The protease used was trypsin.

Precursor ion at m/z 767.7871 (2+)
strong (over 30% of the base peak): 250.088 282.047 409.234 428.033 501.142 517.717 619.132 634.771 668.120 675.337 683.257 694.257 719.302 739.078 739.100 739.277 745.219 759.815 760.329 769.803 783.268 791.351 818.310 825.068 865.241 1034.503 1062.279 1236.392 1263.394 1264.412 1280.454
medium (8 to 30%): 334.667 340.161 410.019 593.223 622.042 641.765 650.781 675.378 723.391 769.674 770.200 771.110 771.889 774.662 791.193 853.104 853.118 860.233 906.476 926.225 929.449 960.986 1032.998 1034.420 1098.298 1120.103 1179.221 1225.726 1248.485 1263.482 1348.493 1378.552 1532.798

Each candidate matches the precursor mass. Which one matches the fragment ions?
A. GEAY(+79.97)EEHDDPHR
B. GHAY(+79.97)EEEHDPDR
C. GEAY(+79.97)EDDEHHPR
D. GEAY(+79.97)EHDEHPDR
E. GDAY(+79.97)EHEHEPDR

The answer is C, GEAY(+79.97)EDDEHHPR.

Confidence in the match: 0.99
Labelled peaks:
* 409.23 = y3
* 501.14 = b4
* 517.72 = y8++
* 675.34 = y5
* 739.28 = y11++
* 745.22 = b6
* 860.23 = b7
* 1034.42 = y8
* 1263.39 = b10
* 1348.49 = y10